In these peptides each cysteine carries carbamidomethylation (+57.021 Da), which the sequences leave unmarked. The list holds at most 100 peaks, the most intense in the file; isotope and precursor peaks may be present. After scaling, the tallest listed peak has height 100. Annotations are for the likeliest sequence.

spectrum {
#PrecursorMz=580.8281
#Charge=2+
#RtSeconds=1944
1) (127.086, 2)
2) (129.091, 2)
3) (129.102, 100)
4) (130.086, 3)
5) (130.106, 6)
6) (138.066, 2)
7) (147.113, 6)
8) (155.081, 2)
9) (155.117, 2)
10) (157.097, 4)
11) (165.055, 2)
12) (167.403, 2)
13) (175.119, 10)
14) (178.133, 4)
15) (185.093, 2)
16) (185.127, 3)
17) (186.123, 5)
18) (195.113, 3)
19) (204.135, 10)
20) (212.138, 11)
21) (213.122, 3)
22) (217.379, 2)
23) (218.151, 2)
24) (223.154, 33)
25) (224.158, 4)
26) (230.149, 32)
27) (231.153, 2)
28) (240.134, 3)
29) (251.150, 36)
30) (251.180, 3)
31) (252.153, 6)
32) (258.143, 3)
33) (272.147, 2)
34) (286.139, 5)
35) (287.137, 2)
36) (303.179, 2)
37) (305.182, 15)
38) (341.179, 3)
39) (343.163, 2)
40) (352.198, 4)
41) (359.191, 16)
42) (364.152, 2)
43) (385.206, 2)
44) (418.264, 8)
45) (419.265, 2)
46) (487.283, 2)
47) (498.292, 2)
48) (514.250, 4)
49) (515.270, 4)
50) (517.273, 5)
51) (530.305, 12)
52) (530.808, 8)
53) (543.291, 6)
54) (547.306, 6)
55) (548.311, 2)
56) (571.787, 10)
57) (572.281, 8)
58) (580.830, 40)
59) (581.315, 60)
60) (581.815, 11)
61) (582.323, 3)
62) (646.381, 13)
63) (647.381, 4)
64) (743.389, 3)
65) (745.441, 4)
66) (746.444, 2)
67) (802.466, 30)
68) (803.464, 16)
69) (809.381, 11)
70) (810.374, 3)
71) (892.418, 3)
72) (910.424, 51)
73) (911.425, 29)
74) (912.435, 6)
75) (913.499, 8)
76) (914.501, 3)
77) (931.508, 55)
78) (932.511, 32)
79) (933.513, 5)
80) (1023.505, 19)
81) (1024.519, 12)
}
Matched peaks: 147.113 (y1 +K); 204.135 (y2 +G); 305.182 (y3 +T); 418.264 (y4 +I); 547.306 (y5 +E); 646.381 (y6 +V); 745.441 (y7 +V); 802.466 (y8 +G); 931.508 (y9 +E); 530.305 (y10++ +K); 230.149 (b2 +TK); 359.191 (b3 +E); 258.143 (b5++ +GV); 743.389 (b7 +VE); 129.102 (y1-H2O); 130.086 (y1-NH3); 186.123 (y2-H2O); 913.499 (y9-H2O); 212.138 (b2-H2O); 213.122 (b2-NH3); 341.179 (b3-H2O); 580.830 (parent++); 286.139 (int. EGV); 385.206 (int. EGVV); 130.106 (y1-H2O isotope); 231.153 (b2 isotope); 419.265 (y4 isotope); 530.808 (y10++ isotope); 548.311 (y5 isotope); 647.381 (y6 isotope); 746.444 (y7 isotope); 803.464 (y8 isotope); 914.501 (y9-H2O isotope); 932.511 (y9 isotope); 933.513 (y9 2nd isotope)
Matches:
- TKEGVVEITGK: 0.99
Modifications: none | Error: -2.8 ppm | Share of listed intensity explained: 55% | Bonds covered: 10 of 10 | Organism: Cricetulus griseus | Precursor neutral mass: 1159.642 Da | Order not shown by the fragments: none
Likely interfering peptide: HLTYENVER/2 at m/z 580.79, with 175.119 (y1); 251.150 (b2); 352.198 (b3); 517.273 (y4); 809.381 (y6); 910.424 (y7); 1023.505 (y8)

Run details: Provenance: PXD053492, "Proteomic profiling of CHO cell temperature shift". In terms of species, the sample is from Cricetulus griseus. Recorded for this sample: strain: CHO-K1 (monoclonal antibody producing); material: cells; medium: SFM-II; treatment: temperature shift to 31 °C. Protease: trypsin. The instrument in this experiment was Orbitrap Eclipse; ions were fragmented by HCD.